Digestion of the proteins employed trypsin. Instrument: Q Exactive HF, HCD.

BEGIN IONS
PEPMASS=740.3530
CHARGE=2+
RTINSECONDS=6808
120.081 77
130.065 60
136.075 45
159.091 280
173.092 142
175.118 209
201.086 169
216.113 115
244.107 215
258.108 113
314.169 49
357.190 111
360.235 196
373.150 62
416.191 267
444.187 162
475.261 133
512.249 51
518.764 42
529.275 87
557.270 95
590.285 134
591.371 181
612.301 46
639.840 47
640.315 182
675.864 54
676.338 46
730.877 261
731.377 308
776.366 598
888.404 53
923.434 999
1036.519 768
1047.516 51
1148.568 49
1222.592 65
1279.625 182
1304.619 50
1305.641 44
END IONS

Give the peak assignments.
{"y1+": 175.12, "y3+": 360.24, "y4+": 475.26, "y5+": 590.29, "y6+": 776.37, "y7+": 923.43, "y8+": 1036.52, "y8++": 518.76, "y9+": 1222.59, "y10+": 1279.63, "y10++": 640.32, "b2+": 201.09, "b3+": 258.11, "b4+": 444.19, "b5+": 557.27, "a2+": 173.09, "a4+": 416.19, "a5+": 529.28, "internal GW-CO": 216.11, "internal GW": 244.11, "internal GWL": 357.19, "internal EGW": 373.15, "imm. F": 120.08, "imm. W": 159.09}

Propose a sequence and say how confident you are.
AEGWLFWDDGKR (confidence 0.99)

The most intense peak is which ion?
At m/z 923.434 the ion is y7+, which denotes the last 7 residues (FWDDGKR), charge 1+.

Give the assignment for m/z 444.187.
m/z 444.187 = b4+; the first 4 residues (AEGW), charge 1+.

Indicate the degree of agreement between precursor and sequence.
The error is -1.9 ppm relative to the theoretical m/z of 740.3544.

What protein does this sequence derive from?
Sucrase-isomaltase, intestinal (Mgam, A0A571BF69, Mus musculus), residues 3509 to 3520.